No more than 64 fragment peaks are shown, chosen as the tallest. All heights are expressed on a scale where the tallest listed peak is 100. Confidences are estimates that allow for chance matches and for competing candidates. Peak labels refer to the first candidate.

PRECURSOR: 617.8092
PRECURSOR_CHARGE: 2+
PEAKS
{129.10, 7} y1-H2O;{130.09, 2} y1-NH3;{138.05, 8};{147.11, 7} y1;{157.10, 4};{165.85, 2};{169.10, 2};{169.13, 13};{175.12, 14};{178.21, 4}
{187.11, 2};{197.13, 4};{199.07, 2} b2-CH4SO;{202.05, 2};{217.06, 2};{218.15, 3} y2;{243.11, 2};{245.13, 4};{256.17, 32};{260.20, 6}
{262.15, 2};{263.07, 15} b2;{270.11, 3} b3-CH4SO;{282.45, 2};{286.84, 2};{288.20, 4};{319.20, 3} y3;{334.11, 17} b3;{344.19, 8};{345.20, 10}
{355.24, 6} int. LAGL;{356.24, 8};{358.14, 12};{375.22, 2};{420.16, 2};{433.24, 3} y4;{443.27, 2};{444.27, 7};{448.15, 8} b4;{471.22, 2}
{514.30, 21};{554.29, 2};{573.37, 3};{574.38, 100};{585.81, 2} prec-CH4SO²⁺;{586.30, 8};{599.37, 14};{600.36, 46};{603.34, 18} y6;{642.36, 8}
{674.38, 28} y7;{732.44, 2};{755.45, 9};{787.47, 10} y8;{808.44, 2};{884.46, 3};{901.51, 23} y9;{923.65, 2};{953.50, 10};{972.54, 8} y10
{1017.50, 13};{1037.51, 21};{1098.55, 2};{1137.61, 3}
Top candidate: M(ox)DANLAGLNTAK (prob. 99%)
Mods: oxidation on M1
Molecular formula: C50H87N15O19S
Theoretical neutral mass: 1233.6023 Da
Explained intensity: 27%
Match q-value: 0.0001
Source protein: Thioredoxin domain-containing protein (LOC113500696, A0A7E5W9R0)
Observed mass: 1233.604 Da
Residues whose order the peaks leave open: M1-D2, G7-L8

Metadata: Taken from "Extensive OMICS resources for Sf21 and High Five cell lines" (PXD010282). Species in the dataset: Spodoptera frugiperda and Trichoplusia ni. Sample details: strain: High Five; material: cells; extract: tryptic peptides, high pH reversed-phase prefractionated; method: MaxQuant Andromeda peak list, HCD FTMS. Digestion: trypsin. Charge deconvolution was applied to those fragments whose charge was readable.